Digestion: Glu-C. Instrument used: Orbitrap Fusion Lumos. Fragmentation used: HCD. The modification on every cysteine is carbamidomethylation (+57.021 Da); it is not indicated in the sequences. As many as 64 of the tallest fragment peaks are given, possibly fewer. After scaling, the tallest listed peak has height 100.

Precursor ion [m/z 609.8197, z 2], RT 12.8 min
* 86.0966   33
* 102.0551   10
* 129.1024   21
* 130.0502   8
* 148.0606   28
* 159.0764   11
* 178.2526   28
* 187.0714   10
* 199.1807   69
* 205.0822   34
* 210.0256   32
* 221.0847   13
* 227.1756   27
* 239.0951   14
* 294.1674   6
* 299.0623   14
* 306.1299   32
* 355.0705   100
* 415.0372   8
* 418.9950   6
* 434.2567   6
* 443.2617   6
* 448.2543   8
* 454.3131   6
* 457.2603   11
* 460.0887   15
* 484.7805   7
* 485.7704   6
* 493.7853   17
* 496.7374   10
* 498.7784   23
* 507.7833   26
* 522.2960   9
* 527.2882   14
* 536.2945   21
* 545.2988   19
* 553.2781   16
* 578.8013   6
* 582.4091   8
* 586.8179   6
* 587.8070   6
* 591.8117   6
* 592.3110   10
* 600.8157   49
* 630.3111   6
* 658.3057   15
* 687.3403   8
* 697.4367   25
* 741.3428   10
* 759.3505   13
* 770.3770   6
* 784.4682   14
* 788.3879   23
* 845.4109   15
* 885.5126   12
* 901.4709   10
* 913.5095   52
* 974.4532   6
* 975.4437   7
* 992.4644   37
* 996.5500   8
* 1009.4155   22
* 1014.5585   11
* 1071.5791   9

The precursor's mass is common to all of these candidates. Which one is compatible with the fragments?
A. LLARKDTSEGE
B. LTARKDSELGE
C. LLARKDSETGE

Answer: C
How many b and y ions match? 15 for A, 8 for B and 17 for C.

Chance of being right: 0.99
Ions assigned: 199.1807 (a2); 913.5095 (b8); 600.8157 (precursor-H2O++); 992.4644 (y9); 205.0822 (y2); 86.0966 (immonium L/I); 306.1299 (y3); 148.0606 (y1); 227.1756 (b2); 507.7833 (b9++); 697.4367 (b6); 498.7784 (b9-H2O++); 536.2945 (b10++); 553.2781 (y10++); 784.4682 (b7); 527.2882 (b10-H2O++); 885.5126 (a8); 159.0764 (internal TG); 1014.5585 (b9); 457.2603 (b8++); 102.0551 (immonium E); 187.0714 (y2-H2O); 496.7374 (y9++); 1071.5791 (b10); 582.4091 (b5); 448.2543 (b8-H2O++); 996.5500 (b9-H2O); 130.0502 (y1-H2O); 975.4437 (y9-NH3); 974.4532 (y9-H2O); 454.3131 (b4)